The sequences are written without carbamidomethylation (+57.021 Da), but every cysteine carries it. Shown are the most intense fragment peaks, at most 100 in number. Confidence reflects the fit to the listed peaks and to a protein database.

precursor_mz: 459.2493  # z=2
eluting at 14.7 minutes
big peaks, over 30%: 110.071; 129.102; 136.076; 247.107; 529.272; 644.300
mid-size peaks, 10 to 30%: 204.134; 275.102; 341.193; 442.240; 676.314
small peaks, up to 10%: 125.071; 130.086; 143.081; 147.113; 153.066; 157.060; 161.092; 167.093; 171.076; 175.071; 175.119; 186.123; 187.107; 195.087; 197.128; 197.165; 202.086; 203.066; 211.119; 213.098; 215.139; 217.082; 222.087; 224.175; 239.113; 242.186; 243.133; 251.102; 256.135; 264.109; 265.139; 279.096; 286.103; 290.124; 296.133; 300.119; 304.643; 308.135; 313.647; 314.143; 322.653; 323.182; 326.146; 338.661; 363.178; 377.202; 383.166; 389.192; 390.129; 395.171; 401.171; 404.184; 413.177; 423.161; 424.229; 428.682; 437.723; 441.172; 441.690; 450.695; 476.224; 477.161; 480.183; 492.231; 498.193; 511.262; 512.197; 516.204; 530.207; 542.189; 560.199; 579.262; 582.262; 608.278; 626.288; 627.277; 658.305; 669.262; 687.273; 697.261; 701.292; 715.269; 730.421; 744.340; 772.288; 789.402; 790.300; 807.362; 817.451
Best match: KLPSDTEK (0.90)
Monoisotopic mass: 916.4866 Da; Mass error: -2.7 ppm; Intensity explained: 15%; Bond coverage: 6 of 7; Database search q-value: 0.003; Protein: Reticulon (RTN4, F1N405); Location: 988-995; Species: Bos taurus; Order not shown by the fragments: T6-E7
Marked peaks:
- 129.102: y1-H2O
- 676.314: y6
- 147.113: y1
- 130.086: y1-NH3
- 338.661: y6(2+)
- 789.402: y7
- 579.262: y5
- 658.305: y6-H2O
- 492.231: y4
- 377.202: y3
- 242.186: b2
- 224.175: b2-H2O

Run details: Origin (species): Bos taurus. Rod outer segments in LiP buffer, calmodulin titration, 5 min proteinase K or water, boiled, deoxycholate, TCEP/iodoacetamide, trypsin/Lys-C, C18 cleanup; Easy-nLC 1200 C18 120 min gradient, Orbitrap Exploris 480, 41-window DIA; pooled DDA for library. Recorded for this sample: material: rod outer segment membranes. Proteolysis was carried out with trypsin. Fragment spectra were generated by HCD and measured on Orbitrap Exploris 480.